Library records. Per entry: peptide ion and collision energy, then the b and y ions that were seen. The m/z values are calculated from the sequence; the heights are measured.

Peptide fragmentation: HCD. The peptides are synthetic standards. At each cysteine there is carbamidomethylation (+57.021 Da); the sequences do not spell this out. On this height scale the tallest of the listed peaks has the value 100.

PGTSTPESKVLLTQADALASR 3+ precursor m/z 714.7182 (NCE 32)
• Peak: 175.119, Intensity: 100 [y1+]
• Peak: 932.480, Intensity: 72 [y9+]
• Peak: 155.081, Intensity: 69 [b2+]
• Peak: 703.373, Intensity: 66 [y7+]
• Peak: 831.432, Intensity: 55 [y8+]
• Peak: 517.309, Intensity: 44 [y5+]
• Peak: 632.336, Intensity: 43 [y6+]
• Peak: 1045.564, Intensity: 35 [y10+]
• Peak: 1158.648, Intensity: 32 [y11+]
• Peak: 256.129, Intensity: 29 [b3+]
• Peak: 849.973, Intensity: 29 [y16++]
• Peak: 994.537, Intensity: 20 [y19++]
• Peak: 333.188, Intensity: 20 [y3+]
• Peak: 444.209, Intensity: 18 [b5+]
• Peak: 813.423, Intensity: 13 [b16++]
• Peak: 446.272, Intensity: 9 [y4+]
• Peak: 549.295, Intensity: 9 [b11++]

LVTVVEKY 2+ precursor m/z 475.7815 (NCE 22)
• Peak: 738.403, Intensity: 100 [y6+]
• Peak: 213.160, Intensity: 48 [b2+]
• Peak: 538.287, Intensity: 17 [y4+]
• Peak: 637.356, Intensity: 12 [y5+]
• Peak: 369.705, Intensity: 8 [y6++]
• Peak: 314.207, Intensity: 7 [b3+]
• Peak: 439.219, Intensity: 6 [y3+]
• Peak: 837.472, Intensity: 5 [y7+]
• Peak: 310.176, Intensity: 5 [y2+]
• Peak: 182.081, Intensity: 4 [y1+]
• Peak: 413.276, Intensity: 3 [b4+]
• Peak: 769.482, Intensity: 2 [b7+]
• Peak: 512.344, Intensity: 1 [b5+]
• Peak: 641.387, Intensity: 1 [b6+]
• Peak: 385.245, Intensity: 1 [b7++]
• Peak: 319.181, Intensity: 1 [y5++]

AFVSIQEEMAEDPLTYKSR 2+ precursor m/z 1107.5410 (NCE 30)
• Peak: 864.494, Intensity: 100 [y7+]
• Peak: 1108.563, Intensity: 37 [y9+]
• Peak: 219.113, Intensity: 28 [b2+]
• Peak: 1179.600, Intensity: 19 [y10+]
• Peak: 979.521, Intensity: 14 [y8+]
• Peak: 405.213, Intensity: 13 [b4+]
• Peak: 1439.683, Intensity: 13 [y12+]
• Peak: 390.246, Intensity: 12 [y3+]
• Peak: 318.181, Intensity: 12 [b3+]
• Peak: 1310.641, Intensity: 11 [y11+]
• Peak: 1568.726, Intensity: 10 [y13+]
• Peak: 262.151, Intensity: 8 [y2+]
• Peak: 553.309, Intensity: 7 [y4+]
• Peak: 654.357, Intensity: 7 [y5+]
• Peak: 1696.785, Intensity: 4 [y14+]
• Peak: 948.954, Intensity: 4 [y16++]
• Peak: 175.119, Intensity: 4 [y1+]
• Peak: 905.438, Intensity: 3 [y15++]